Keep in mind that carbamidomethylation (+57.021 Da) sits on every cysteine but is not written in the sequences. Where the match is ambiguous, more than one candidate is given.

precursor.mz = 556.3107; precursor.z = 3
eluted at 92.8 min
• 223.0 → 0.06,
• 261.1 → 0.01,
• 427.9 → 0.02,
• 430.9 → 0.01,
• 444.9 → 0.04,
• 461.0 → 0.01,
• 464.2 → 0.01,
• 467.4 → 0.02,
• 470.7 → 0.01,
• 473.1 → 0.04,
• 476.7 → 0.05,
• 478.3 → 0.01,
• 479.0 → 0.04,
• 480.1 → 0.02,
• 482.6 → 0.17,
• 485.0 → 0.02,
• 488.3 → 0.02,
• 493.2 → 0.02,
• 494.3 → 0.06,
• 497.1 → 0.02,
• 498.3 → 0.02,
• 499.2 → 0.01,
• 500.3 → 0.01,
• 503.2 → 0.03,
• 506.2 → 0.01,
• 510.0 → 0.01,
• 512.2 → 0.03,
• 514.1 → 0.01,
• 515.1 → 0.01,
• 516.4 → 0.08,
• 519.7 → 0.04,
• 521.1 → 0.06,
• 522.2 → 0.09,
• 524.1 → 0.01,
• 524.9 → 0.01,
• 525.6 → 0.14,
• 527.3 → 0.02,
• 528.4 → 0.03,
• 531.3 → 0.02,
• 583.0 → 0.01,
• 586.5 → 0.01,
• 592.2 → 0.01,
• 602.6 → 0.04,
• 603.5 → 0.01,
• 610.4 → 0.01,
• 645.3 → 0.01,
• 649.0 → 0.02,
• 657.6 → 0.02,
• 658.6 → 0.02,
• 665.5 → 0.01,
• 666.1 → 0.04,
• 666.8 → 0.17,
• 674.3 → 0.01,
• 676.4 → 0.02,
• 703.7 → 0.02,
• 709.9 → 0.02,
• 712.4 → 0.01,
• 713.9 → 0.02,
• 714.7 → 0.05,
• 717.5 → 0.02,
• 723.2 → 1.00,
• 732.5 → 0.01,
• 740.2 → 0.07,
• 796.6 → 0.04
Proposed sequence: DKSKSVKSVLMQLFG
Conf.: 99%
Other candidates: none in contention
Modified residues: none | Error: -1.3 ppm | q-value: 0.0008 | Source protein: Hydroxymethylglutaryl-CoA synthase (hcs1, P54874) | Residues: 90-104 | Neutral mass: 1665.910 Da
Peak labels: y2 = 223.0, b13+++ = 482.6, b14-H2O+++ or b14-NH3+++ = 525.6, b11++ = 602.6, b12++ = 666.8, b13++ = 723.2, b14++ = 796.6

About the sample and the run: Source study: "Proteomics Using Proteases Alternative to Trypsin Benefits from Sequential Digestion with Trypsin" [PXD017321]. The sample comes from Schizosaccharomyces pombe OY26. Sample conditions: strain: oy26; material: whole cell lysate; extract: in-gel digest with AspN. Peptides were generated by digestion with Asp-N. How were the spectra acquired? On LTQ Orbitrap Elite, using CID. MS2 resolution: low (0.5 m/z tolerance).